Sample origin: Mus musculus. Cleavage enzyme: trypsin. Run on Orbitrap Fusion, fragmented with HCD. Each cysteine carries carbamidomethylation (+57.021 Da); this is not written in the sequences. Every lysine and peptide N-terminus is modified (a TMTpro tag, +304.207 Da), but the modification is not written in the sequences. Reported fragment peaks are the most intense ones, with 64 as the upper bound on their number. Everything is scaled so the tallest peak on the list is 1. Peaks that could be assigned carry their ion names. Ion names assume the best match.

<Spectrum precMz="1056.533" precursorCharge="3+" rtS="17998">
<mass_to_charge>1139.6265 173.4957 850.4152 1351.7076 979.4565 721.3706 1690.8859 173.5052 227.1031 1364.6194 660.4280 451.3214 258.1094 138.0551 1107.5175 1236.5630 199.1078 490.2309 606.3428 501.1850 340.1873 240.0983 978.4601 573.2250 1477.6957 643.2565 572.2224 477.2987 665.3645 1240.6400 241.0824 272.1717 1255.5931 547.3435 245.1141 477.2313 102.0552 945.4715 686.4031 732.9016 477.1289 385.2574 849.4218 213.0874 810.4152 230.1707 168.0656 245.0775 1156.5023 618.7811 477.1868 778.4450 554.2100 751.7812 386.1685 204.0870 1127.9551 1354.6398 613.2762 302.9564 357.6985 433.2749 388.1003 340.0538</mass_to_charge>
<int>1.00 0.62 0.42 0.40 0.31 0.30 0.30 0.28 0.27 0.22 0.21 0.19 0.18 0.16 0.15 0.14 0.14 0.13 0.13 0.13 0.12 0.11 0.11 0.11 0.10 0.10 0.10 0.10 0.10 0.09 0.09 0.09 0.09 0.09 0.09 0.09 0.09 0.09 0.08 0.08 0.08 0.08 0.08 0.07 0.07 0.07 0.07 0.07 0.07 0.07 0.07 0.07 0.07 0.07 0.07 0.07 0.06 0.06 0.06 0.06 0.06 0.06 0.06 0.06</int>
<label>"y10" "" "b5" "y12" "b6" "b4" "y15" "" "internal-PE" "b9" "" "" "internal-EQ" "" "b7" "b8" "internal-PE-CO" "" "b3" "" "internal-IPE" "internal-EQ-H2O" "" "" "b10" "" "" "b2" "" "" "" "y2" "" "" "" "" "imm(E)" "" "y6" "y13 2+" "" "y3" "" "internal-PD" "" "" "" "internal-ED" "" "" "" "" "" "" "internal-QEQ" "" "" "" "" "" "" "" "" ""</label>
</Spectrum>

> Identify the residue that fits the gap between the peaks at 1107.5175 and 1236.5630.
They sit 129.0455 apart, and that matches glutamate (E) (residue mass 129.0426).

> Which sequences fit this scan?
ATEDEEQEQIPELPDPNLEMGILPR 99%

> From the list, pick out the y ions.
y2, y3, y6, y10, y12, y13 and y15.

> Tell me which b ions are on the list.
b2, b3, b4, b5, b6, b7, b8, b9 and b10.

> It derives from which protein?
DNA polymerase alpha catalytic subunit (Pola1, P33609), residues 893 to 917.

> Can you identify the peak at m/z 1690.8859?
You are looking at y15 at m/z 1690.8859, which corresponds to the last 15 residues (PELPDPNLEMGILPR), charge 1+.